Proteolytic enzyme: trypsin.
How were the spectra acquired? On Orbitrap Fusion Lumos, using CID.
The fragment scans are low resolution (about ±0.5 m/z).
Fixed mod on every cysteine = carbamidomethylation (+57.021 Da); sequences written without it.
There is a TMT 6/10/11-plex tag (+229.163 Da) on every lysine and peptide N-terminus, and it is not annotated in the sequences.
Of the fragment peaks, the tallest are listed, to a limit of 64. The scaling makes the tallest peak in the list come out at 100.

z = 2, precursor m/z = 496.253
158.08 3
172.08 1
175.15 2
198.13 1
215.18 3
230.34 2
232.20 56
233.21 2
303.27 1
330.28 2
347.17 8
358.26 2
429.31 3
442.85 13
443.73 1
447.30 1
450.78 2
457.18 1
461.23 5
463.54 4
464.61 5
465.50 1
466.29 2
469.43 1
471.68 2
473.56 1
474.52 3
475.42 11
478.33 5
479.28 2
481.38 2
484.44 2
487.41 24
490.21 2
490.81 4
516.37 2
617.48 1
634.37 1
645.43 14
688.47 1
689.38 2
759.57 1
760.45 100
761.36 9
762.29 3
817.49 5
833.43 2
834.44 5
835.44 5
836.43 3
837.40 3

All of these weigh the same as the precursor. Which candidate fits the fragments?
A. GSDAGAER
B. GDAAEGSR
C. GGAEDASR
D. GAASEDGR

GAASEDGR, listed as D.

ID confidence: 99%
Marked peaks: {"175.15": "y1", "232.20": "y2", "347.17": "y3", "429.31": "b3", "516.37": "b4", "645.43": "b5", "760.45": "b6", "817.49": "b7", "158.08": "y1-NH3", "215.18": "y2-NH3", "487.41": "prec-H2O²⁺", "761.36": "b6 13C"}